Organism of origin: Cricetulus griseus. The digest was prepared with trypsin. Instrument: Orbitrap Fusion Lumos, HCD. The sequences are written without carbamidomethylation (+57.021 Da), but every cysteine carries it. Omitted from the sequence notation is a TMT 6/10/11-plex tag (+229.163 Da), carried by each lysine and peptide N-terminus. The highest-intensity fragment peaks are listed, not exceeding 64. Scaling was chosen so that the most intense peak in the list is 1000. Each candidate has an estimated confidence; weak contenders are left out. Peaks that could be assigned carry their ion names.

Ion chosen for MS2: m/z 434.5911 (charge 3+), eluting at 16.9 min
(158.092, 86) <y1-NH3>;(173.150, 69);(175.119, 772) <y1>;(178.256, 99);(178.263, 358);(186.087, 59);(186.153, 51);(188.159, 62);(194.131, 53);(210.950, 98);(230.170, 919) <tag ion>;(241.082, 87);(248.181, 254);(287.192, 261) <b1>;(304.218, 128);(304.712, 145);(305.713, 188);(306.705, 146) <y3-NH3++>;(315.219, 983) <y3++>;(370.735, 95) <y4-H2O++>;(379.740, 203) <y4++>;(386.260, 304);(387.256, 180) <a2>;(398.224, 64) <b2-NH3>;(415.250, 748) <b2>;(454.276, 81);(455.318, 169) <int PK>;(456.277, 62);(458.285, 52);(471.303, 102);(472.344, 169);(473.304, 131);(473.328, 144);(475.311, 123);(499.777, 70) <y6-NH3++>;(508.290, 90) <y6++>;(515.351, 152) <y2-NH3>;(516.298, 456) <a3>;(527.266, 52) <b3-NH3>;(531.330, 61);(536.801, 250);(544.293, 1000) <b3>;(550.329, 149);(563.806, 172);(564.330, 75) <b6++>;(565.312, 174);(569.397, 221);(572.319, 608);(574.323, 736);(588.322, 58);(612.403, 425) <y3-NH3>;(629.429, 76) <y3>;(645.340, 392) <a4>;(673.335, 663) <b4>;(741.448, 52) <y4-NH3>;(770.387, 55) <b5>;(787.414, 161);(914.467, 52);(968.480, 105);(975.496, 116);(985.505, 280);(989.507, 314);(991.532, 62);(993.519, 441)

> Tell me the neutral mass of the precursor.
Take the m/z, subtract 1.00728, multiply what remains by 3, and you get 1300.751 Da.

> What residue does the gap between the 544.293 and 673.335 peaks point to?
Delta = 129.042; match: glutamate (E) (residue mass 129.043).

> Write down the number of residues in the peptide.
7 residues.

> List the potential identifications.
GQEEPKR - 98%